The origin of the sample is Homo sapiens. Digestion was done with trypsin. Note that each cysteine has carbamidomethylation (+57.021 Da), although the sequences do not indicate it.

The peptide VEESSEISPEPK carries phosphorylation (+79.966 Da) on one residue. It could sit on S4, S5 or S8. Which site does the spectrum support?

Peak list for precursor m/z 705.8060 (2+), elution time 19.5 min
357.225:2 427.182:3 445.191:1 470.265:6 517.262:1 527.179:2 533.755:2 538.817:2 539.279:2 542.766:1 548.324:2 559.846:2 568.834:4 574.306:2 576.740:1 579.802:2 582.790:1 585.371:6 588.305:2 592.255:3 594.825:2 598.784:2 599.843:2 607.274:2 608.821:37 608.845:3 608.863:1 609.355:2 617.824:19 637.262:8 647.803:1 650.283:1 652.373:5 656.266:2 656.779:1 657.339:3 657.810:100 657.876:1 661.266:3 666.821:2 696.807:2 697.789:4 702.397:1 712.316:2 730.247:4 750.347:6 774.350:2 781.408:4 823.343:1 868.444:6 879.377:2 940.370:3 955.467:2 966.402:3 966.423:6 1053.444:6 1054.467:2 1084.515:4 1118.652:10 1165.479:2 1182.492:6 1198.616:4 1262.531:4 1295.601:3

It is on S8, making the peptide VEESSEIS[Phospho]PEPK. A modification at S8 accounts for y5 at 637.262, b6 at 661.266 and y6 at 750.347, whereas one at S5 does not. Fits S8, not S4: y5 at 637.262, y6 at 750.347 and y8 at 966.423.

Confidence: near certain
Fragment ions:
  427.182 b4-H2O
  445.191 b4
  470.265 y4
  539.279 y5-H3PO4
  542.766 y10-H3PO4++
  607.274 y11-H3PO4++
  637.262 y5
  652.373 y6-H3PO4
  656.266 y11++
  661.266 b6
  696.807 prec-H2O++
  750.347 y6
  774.350 b7
  781.408 y7-H3PO4
  868.444 y8-H3PO4
  879.377 y7
  955.467 y9-H3PO4
  966.423 y8
  1053.444 y9
  1084.515 y10-H3PO4
  1165.479 y10-NH3
  1182.492 y10